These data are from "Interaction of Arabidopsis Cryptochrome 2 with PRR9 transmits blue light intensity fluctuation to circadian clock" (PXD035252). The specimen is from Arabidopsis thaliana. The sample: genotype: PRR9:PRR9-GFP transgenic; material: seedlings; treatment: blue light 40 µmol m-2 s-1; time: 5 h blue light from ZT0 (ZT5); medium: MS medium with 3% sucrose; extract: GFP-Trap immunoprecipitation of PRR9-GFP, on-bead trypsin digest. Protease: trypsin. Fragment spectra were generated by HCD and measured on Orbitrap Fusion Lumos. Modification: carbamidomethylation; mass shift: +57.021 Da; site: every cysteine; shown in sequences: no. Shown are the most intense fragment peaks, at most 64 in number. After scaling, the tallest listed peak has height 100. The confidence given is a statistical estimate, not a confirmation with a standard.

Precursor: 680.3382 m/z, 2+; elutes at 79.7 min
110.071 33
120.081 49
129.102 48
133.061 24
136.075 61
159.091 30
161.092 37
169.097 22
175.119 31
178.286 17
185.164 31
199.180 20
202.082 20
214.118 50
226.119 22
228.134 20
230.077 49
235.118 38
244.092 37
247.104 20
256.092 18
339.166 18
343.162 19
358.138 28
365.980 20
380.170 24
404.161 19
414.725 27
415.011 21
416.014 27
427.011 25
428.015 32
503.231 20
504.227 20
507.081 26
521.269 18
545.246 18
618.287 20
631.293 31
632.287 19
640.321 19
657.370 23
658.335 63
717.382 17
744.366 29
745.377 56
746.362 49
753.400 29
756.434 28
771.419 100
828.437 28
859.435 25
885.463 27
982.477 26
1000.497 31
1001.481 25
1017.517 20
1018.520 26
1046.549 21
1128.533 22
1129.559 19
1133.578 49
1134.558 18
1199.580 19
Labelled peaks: 161.092 [y2+], 235.118 [b2+], 545.246 [b4+], 658.335 [b5+], 771.419 [b6+], 828.437 [b7+], 414.725 [b7++], 885.463 [b8+], 1000.497 [b9+], 1128.533 [b10+], 1199.580 [b11+], 214.118 [y3-H2O+], 343.162 [y4-NH3+], 380.170 [b3-H2O+], 640.321 [b5-H2O+], 753.400 [b6-H2O+], 982.477 [b9-H2O+], 228.134 [internal LGG], 230.077 [internal GGD], 358.138 [internal GGDQ], 110.071 [immonium H], 120.081 [immonium F], 136.075 [immonium Y]
Shortlist:
  HPYFLLGGDQAAA [0.99]
Modified residues: none
Molecular formula: C63H90N16O18
Precursor error: -0.0 ppm
Bond coverage: 9 of 12
Specificity: one end was not made by the enzyme